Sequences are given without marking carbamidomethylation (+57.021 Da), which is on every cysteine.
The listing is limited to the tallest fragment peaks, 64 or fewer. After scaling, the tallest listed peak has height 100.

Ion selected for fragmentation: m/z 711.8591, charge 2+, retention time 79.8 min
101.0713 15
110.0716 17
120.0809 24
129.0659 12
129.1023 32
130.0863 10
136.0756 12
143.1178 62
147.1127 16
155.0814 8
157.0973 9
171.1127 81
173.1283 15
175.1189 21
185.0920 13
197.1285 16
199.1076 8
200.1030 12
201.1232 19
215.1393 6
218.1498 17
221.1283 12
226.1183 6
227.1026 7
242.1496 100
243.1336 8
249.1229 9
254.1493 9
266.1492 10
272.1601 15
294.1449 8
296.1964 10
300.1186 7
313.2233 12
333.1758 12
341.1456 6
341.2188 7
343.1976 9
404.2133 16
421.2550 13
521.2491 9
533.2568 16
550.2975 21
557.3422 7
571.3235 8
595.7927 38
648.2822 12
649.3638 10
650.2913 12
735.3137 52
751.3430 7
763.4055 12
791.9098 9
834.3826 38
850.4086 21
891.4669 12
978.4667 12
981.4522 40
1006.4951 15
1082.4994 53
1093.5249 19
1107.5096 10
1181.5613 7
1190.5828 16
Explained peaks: y1 +K at 147.1127; y2 +A at 218.1498; y3 +D at 333.1758; y4 +A at 404.2133; y5 +E at 533.2568; y6 +D at 648.2822; y7 +S at 735.3137; y8 +V at 834.3826; y9 +F at 981.4522; y10 +T at 1082.4994; y11 +V at 1181.5613; b2 +GL at 171.1127; b3 +A at 242.1496; b4 +V at 341.2188; y1-H2O at 129.1023; y1-NH3 at 130.0863; y2-NH3 at 201.1232; b6-H2O at 571.3235; a2 at 143.1178; a4 at 313.2233; int(TF-CO) at 221.1283; int(TF) at 249.1229; int(AVT-H2O) at 254.1493; int(AVT) at 272.1601; immonium F at 120.0809
Leading candidate: GLAVTFVSDEADAK
Posterior probability: 99%
Alternative assignments: none found
Precursor mass error: -0.1 ppm
Explained intensity: 58%
Protein: RNA helicase (LOC127354345, A0A8C4INA4)
Position in protein: 420-433
Protein's organism: Dicentrarchus labrax
Neutral mass: 1421.704 Da

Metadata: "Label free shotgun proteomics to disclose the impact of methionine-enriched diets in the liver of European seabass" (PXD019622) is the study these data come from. Sample from Dicentrarchus labrax. Sample conditions: material: liver; time: 85 days of feeding. Proteolysis: trypsin. Spectrometer: Q Exactive.